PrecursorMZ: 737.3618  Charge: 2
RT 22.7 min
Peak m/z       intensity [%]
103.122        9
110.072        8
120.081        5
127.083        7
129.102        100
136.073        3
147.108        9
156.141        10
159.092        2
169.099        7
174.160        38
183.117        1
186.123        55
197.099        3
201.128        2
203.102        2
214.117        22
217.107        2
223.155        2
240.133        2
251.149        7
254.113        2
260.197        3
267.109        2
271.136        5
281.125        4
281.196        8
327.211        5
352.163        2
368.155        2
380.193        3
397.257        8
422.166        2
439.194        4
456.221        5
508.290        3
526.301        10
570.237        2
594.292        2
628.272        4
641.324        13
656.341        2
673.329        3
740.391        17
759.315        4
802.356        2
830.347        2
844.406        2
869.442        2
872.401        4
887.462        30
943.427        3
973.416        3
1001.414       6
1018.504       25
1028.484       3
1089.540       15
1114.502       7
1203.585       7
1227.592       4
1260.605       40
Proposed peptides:
  NVGNAMFVDEHLK	0.99
Modifications: none; Elemental formula: C64H100N18O20S; Calculated monoisotopic mass: 1472.7082 Da; Error: +0.6 ppm; Bond coverage: 10 of 12; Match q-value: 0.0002; Measured neutral mass: 1472.709 Da; Termini: one end was not made by the enzyme; Order not fixed by the main ion series: N1-V2, L12-K13
Peak identities: 260.197 is y2; 397.257 is y3; 526.301 is y4; 641.324 is y5; 740.391 is y6; 887.462 is y7; 1018.504 is y8; 1089.540 is y9; 1203.585 is y10; 1260.605 is y11; 214.117 is b2; 271.136 is b3; 456.221 is b5; 129.102 is y1-H2O; 508.290 is y4-H2O; 869.442 is y7-H2O; 254.113 is b3-NH3; 368.155 is b4-NH3; 439.194 is b5-NH3; 570.237 is b6-NH3; 186.123 is a2; 223.155 is int HL-CO; 251.149 is int HL; 267.109 is int EH; 380.193 is int EHL; 110.072 is immonium H; 120.081 is immonium F

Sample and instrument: The peptides come from proteins digested with trypsin.